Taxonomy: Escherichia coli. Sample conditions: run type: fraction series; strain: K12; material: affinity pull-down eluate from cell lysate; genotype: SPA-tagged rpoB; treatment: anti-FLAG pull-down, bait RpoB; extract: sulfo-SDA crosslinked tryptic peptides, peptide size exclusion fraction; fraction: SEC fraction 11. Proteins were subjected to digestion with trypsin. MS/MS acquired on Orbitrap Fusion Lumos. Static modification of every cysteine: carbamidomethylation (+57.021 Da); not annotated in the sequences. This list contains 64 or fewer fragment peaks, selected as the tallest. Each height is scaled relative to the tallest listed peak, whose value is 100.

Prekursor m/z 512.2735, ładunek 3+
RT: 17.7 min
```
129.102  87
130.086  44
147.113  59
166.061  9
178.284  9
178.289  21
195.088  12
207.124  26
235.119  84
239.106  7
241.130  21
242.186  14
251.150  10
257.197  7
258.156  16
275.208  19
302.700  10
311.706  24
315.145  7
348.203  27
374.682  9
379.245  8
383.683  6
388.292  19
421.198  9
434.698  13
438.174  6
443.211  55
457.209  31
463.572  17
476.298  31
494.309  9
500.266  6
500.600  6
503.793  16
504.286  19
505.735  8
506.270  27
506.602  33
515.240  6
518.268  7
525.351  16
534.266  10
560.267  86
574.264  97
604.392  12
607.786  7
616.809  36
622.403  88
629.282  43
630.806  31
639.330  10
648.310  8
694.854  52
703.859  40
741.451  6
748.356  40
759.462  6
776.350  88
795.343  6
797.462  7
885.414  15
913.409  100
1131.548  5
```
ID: TRPCNFHPHLKK, almost certain
Mods: only the fixed ones | Chemical formula: C68H107N23O16S | Calculated mass: 1533.7987 Da | Mass error: -0.0 ppm | Share of listed intensity explained: 72% | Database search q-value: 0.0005 | Source protein: Molybdenum cofactor biosynthesis protein B (moaB, P0AF00) | Protein positions: 159-170 | Taxon: Escherichia coli | Order not shown by the fragments: T1-R2, P3-C4
Peak assignments:
ion	m/z
b(7)	913.409
b(9)++	574.264
b(6)	776.350
y(5)	622.403
y(1)-H2O	129.102
HP internal	235.119
y(1)	147.113
b(11)++	694.854
y(1)-NH3	130.086
b(5)	629.282
a(6)	748.356
prec-NH3+++	506.602
b(7)++	457.209
b(10)++	630.806
PHLK internal	476.298
prec-H2O+++	506.270
PHL internal	348.203
HP-CO internal	207.124
y(5)++	311.706
b(2)-NH3	241.130
y(2)	275.208
y(3)	388.292
b(2)	258.156
y(4)	525.351
a(7)	885.414
LK internal	242.186
HL internal	251.150
y(10)++	639.330
b(8)++	505.735
HLK internal	379.245
y(2)-H2O	257.197
b(5)++	315.145
b(4)	515.240
y(6)	759.462